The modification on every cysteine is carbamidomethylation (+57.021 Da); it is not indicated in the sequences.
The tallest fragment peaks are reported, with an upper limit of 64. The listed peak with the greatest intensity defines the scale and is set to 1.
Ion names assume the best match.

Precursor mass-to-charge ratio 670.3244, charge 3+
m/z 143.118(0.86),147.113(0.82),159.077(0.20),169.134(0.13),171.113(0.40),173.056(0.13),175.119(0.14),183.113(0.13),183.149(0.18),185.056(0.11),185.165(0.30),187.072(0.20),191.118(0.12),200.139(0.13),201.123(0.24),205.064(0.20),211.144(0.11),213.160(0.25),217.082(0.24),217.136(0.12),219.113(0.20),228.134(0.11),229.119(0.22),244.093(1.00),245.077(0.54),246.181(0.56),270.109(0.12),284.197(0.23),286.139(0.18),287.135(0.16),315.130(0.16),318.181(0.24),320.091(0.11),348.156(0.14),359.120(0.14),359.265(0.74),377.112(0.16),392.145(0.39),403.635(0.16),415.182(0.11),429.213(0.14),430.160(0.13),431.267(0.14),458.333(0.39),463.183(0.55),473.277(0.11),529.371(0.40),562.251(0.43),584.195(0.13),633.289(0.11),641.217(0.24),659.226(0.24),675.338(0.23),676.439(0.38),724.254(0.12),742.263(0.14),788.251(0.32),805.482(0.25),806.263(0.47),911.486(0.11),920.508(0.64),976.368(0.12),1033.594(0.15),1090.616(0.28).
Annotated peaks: 147.11 y1, 246.18 y2, 359.27 y3, 458.33 y4, 529.37 y5, 676.44 y6, 805.48 y7, 920.51 y8, 1033.59 y9, 1090.62 y10, 244.09 b3, 315.13 b4, 430.16 b5, 659.23 b8, 806.26 b9, 976.37 b11, 584.20 b7-H2O, 641.22 b8-H2O, 742.26 b9-CH4SO, 788.25 b9-H2O, 287.14 a4, 143.12 internal LG-CO, 159.08 internal DA-CO, 171.11 internal LG, 173.06 internal GD, 185.17 internal VL-CO, 187.07 internal DA, 191.12 internal FA-CO, 201.12 internal LD-CO, 205.06 internal GM[Oxidation], 213.16 internal VL, 217.08 internal DE-CO, 219.11 internal FA, 229.12 internal LD, 245.08 internal DE, 284.20 internal LGL, 286.14 internal GLD, 318.18 internal FAV, 320.09 internal DGM[Oxidation], 348.16 internal EFA, 359.12 internal GDAD, 377.11 internal GDGM[Oxidation], 392.15 internal DEF, 415.18 internal GLDE, 431.27 internal FAVL, 463.18 internal DEFA
Rank 1: AGDADGDGM[Oxidation]LGLDEFAVLVK
Confidence: 0.50
Also possible: AGDADGDGM[Oxidation]IGIDEFAVLVK [0.50]
Precursor neutral mass: 2007.951 Da

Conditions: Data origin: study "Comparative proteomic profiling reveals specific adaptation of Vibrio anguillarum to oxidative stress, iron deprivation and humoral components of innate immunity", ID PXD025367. Conditions of this sample: organism: Vibrio anguillarum. Digest: trypsin. Which instrument and fragmentation? Q Exactive and HCD.